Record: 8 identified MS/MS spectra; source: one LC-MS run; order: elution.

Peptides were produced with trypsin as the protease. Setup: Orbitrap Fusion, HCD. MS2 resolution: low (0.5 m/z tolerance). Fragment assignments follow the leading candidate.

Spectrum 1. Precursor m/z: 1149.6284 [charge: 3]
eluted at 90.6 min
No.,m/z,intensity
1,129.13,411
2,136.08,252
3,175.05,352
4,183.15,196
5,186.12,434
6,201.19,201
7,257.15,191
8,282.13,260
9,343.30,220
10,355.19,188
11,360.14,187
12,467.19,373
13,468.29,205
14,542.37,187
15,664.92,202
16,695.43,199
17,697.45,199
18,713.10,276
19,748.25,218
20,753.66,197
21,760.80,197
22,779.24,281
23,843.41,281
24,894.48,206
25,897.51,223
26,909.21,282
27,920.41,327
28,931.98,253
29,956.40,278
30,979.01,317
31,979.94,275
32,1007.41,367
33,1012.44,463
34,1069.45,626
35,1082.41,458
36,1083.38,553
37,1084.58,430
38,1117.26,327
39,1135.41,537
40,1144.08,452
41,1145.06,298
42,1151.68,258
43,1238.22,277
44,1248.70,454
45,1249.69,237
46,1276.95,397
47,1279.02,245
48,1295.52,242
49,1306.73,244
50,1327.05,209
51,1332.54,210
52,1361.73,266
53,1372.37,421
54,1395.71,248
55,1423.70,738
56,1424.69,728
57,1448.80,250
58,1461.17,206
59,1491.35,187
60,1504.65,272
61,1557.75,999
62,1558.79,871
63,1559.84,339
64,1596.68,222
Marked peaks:
| m/z | ion |
|---|---|
| 175.05 | y1 |
| 360.14 | y4 |
| 1007.41 | y11 |
| 1135.41 | y12 |
| 1248.70 | y13 |
| 1361.73 | y14 |
| 1557.75 | y16 |
| 779.24 | y16^2+ |
| 843.41 | y17^2+ |
| 1012.44 | y21^2+ |
| 186.12 | b2 |
| 956.40 | b8 |
| 1069.45 | b9 |
| 1295.52 | b11 |
| 760.80 | b13^2+ |
| 282.13 | b3-NH3 |
| 1395.71 | a12 |
| 1423.70 | b12 or b26^2+ |
| 1249.69 | y13 M+1 |
| 1558.79 | y16 M+1 |
Assignment: NAIDWLSRLPEQPLAGKPVLIQTSSMGAIGGAR - 98%
Chemical formula: C152H252N44O45S

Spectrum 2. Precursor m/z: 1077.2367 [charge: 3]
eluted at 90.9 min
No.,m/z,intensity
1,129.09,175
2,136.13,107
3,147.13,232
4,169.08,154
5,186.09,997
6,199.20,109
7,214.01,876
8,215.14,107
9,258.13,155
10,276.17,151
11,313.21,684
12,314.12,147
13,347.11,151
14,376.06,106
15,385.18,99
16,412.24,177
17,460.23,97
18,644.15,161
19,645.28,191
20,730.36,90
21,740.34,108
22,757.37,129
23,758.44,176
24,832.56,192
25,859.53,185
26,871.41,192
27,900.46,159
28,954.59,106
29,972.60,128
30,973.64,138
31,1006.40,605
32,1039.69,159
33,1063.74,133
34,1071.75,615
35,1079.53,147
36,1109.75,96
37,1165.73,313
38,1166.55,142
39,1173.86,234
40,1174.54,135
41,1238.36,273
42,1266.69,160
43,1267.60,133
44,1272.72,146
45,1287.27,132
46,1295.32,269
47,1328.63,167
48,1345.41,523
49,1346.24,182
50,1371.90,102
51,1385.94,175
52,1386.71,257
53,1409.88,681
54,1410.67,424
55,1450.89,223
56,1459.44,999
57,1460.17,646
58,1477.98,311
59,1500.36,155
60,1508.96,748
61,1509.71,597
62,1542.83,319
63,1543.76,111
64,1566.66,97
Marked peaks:
| m/z | ion |
|---|---|
| 147.13 | y1 |
| 276.17 | y2 |
| 347.11 | y3 |
| 460.23 | y4 |
| 900.46 | y9 |
| 832.56 | y15^2+ |
| 1109.75 | y20^2+ |
| 740.34 | y20^3+ |
| 1173.86 | y21^2+ |
| 1238.36 | y22^2+ |
| 1345.41 | y24^2+ |
| 1409.88 | y25^2+ |
| 1459.44 | y26^2+ |
| 1508.96 | y27^2+ |
| 1006.40 | y27^3+ |
| 214.01 | b2 |
| 313.21 | b3 |
| 412.24 | b4 |
| 1566.66 | b14 |
| 972.60 | b17^2+ |
| 1165.73 | b20^2+ |
| 1385.94 | b25^2+ |
| 1477.98 | b27^2+ |
| 129.09 | y1-H2O |
| 258.13 | y2-H2O |
| 186.09 | a2 |
Assignment: NVVVETLEQLGIRDMVFTREPGGTQLAEK - 99%
Chemical formula: C140H233N39O46S

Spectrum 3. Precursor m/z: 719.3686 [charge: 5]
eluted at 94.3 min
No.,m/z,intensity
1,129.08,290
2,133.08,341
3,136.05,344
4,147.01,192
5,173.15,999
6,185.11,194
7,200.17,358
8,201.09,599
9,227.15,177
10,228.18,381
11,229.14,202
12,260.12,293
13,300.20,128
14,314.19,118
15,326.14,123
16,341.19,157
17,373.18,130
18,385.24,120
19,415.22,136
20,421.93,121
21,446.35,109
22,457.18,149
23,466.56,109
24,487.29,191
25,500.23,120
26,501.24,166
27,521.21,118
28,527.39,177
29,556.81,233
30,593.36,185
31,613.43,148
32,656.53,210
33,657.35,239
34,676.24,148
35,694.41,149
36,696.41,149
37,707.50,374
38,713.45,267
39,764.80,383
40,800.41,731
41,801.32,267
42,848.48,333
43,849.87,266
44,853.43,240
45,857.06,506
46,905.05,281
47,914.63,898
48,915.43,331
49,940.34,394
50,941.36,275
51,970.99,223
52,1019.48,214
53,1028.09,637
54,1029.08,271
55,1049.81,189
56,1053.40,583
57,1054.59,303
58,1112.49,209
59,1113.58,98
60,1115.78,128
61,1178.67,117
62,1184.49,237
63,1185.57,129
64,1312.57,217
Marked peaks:
| m/z | ion |
|---|---|
| 147.01 | y1 |
| 487.29 | y4 |
| 707.50 | y12^2+ |
| 764.80 | y13^2+ |
| 800.41 | y14^2+ |
| 857.06 | y15^2+ |
| 914.63 | y16^2+ |
| 970.99 | y17^2+ |
| 1028.09 | y18^2+ |
| 201.09 | b2 |
| 314.19 | b3 |
| 385.24 | b4 |
| 940.34 | b9 |
| 1053.40 | b10 |
| 527.39 | b10^2+ |
| 1184.49 | b11 |
| 1312.57 | b12 |
| 713.45 | b13^2+ |
| 129.08 | y1-H2O |
| 200.17 | y2-H2O |
| 173.15 | a2 |
| 941.36 | b9 M+1 |
| 1054.59 | b10 M+1 |
| 1185.57 | b11 M+1 |
Assignment: SLIAGHMTEIMQLLNLDLADDSLM[+15.9949]ETPHRIAK - 98%
Chemical formula: C154H258N42O50S3

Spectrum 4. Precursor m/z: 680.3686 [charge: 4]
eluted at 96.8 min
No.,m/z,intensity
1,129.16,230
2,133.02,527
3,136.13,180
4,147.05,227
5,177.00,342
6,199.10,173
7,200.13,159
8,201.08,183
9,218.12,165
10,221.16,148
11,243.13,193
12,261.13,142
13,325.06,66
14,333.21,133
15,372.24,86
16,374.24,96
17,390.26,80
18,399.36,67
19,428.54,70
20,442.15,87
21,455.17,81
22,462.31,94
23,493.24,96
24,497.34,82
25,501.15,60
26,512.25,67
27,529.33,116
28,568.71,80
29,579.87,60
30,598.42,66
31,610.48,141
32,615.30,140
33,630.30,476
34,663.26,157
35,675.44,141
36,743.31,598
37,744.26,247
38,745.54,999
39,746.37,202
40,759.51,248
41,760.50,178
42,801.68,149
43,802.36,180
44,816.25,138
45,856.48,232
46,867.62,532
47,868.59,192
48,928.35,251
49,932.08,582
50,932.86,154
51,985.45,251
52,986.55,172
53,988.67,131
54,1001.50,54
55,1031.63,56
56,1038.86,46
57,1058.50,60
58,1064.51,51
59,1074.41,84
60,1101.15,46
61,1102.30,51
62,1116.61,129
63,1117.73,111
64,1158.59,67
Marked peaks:
| m/z | ion |
|---|---|
| 147.05 | y1 |
| 333.21 | y3 |
| 462.31 | y4 |
| 374.24 | y7^2+ |
| 745.54 | y13^2+ |
| 802.36 | y14^2+ |
| 867.62 | y15^2+ |
| 932.08 | y16^2+ |
| 988.67 | y17^2+ |
| 442.15 | b4 |
| 630.30 | b6 |
| 743.31 | b7 |
| 372.24 | b7^2+ |
| 856.48 | b8 |
| 985.45 | b9 |
| 493.24 | b9^2+ |
| 1116.61 | b10 |
| 615.30 | b11^2+ |
| 1064.51 | y19-H2O^2+ |
| 497.34 | y9^2+ or y13^3+ |
| 744.26 | b7 M+1 |
| 1117.73 | b10 M+1 |
Assignment: RLATMGLIEMIPWRGVFLTAEGEK - 99%
Chemical formula: C123H200N32O33S2

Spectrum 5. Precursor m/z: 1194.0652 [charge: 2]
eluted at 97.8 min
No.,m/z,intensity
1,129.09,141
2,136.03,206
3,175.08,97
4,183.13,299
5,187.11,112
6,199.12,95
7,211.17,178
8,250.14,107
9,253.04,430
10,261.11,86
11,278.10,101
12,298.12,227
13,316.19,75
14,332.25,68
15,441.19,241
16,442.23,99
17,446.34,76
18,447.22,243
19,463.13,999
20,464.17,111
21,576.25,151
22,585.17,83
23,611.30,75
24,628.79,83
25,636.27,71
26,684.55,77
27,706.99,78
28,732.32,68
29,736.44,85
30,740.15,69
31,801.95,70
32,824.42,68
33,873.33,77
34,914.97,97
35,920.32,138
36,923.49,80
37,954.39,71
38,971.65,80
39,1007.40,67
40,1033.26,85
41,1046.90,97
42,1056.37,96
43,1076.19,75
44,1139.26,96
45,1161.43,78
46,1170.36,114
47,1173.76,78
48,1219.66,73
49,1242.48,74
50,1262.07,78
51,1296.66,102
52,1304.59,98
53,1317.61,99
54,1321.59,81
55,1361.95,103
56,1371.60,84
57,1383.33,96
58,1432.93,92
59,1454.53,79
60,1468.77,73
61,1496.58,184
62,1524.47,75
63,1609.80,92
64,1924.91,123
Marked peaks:
| m/z | ion |
|---|---|
| 253.04 | y2 |
| 463.13 | y4 |
| 576.25 | y5 |
| 824.42 | y15^2+ |
| 278.10 | b2 |
| 441.19 | b3 |
| 740.15 | b6 |
| 1496.58 | b13 |
| 1609.80 | b14 |
| 1924.91 | b17 |
| 873.33 | y8-H2O |
| 261.11 | b2-NH3 |
| 250.14 | a2 |
| 611.30 | a5 |
| 1468.77 | a13 |
| 136.03 | immonium Y |
| 442.23 | b3 M+1 |
| 464.17 | y4 M+1 |
Assignment: NYYPTTDGREDAIIMALPISM[+15.9949] - 90%
Chemical formula: C104H163N25O35S2

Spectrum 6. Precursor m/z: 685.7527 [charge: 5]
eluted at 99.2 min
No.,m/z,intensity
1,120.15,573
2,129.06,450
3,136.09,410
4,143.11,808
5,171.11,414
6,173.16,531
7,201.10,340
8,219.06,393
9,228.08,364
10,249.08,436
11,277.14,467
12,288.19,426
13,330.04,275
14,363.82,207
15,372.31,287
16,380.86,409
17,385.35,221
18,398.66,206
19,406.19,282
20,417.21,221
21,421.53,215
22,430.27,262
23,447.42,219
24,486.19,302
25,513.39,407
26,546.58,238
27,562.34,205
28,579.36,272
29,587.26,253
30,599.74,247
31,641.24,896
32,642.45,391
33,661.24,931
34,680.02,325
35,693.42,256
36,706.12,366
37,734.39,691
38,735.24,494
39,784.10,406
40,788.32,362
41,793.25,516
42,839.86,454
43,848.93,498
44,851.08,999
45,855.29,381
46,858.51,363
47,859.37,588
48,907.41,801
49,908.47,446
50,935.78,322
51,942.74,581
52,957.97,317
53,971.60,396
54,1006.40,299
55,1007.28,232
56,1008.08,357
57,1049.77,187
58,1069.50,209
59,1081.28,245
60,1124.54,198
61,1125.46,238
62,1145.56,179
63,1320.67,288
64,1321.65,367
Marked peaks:
| m/z | ion |
|---|---|
| 1125.46 | y9 |
| 693.42 | y11^2+ |
| 851.08 | y14^2+ |
| 907.41 | y15^2+ |
| 1081.28 | y18^2+ |
| 1145.56 | y19^2+ |
| 513.39 | b4 |
| 641.24 | b5 |
| 788.32 | b6 |
| 859.37 | b7 |
| 430.27 | b7^2+ |
| 1006.40 | b8 |
| 129.06 | y1-H2O |
| 228.08 | y2-H2O |
| 120.15 | immonium F |
| 1007.28 | b8 M+1 |
Assignment: LRQDQFAFEEFTVLDTVIM[+15.9949]GHKELWEVK - 99%
Chemical formula: C157H238N38O46S

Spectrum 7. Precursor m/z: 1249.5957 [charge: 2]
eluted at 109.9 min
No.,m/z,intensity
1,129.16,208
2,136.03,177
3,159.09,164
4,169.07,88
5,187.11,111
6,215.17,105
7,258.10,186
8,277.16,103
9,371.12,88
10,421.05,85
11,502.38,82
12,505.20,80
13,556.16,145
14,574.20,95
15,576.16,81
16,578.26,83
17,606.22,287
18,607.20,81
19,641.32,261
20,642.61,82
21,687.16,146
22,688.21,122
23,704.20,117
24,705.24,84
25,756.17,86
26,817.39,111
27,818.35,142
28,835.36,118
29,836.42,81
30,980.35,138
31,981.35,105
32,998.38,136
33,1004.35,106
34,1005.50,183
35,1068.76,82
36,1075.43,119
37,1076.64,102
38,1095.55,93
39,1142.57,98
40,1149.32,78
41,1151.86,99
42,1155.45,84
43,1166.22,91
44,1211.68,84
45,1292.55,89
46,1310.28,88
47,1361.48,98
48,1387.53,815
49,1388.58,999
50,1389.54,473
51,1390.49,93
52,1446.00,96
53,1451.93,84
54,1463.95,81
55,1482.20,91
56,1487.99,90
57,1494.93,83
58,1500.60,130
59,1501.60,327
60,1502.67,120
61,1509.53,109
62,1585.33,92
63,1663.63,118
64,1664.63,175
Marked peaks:
| m/z | ion |
|---|---|
| 606.22 | y4 |
| 1004.35 | y7 |
| 1075.43 | y8 |
| 1387.53 | y11 |
| 1500.60 | y12 |
| 1663.63 | y13 |
| 258.10 | b2 |
| 421.05 | b3 |
| 835.36 | b7 |
| 998.38 | b8 |
| 505.20 | b4-NH3 |
| 817.39 | b7-H2O |
| 818.35 | b7-NH3 |
| 980.35 | b8-H2O |
| 704.20 | y5-NH3 or b6-H2O |
| 136.03 | immonium Y |
| 159.09 | immonium W |
| 607.20 | y4 M+1 |
| 836.42 | b7 M+1 |
Assignment: QEYTSLLYIPSQAPWDMWNR - 90%
Chemical formula: C115H164N28O33S

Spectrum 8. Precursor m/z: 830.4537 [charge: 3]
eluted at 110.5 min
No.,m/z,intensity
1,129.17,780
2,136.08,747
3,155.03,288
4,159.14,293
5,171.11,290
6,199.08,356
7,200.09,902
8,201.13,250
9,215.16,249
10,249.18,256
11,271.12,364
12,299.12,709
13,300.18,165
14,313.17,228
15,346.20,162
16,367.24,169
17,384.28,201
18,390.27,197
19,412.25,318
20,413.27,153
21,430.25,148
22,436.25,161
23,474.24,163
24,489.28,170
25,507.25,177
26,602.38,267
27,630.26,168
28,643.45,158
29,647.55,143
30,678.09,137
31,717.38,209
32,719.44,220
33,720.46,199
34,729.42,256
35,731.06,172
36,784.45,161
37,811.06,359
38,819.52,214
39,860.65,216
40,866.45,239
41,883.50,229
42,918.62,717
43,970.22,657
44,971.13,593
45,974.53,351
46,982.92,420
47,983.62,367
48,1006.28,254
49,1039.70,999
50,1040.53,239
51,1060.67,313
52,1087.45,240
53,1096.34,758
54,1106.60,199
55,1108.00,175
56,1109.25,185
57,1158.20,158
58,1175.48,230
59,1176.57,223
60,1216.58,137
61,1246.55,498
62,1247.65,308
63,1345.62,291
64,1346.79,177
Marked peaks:
| m/z | ion |
|---|---|
| 390.27 | y3 |
| 489.28 | y4 |
| 602.38 | y5 |
| 717.38 | y6 |
| 474.24 | y8^2+ |
| 1060.67 | y9 |
| 1246.55 | y11 |
| 1345.62 | y12 |
| 811.06 | y14^2+ |
| 918.62 | y16^2+ |
| 982.92 | y17^2+ |
| 1039.70 | y18^2+ |
| 1096.34 | y19^2+ |
| 731.06 | y19^3+ |
| 1216.58 | y22^2+ |
| 200.09 | b3 |
| 299.12 | b4 |
| 412.25 | b5 |
| 507.25 | b6-H2O |
| 271.12 | a4 |
| 384.28 | a5 |
| 129.17 | b2 or y1-H2O |
| 1247.65 | y11 M+1 |
| 1346.79 | y12 M+1 |
Assignment: GAAVIIESQFQVADLMVDLVSRK - 99%
Chemical formula: C110H185N29O34S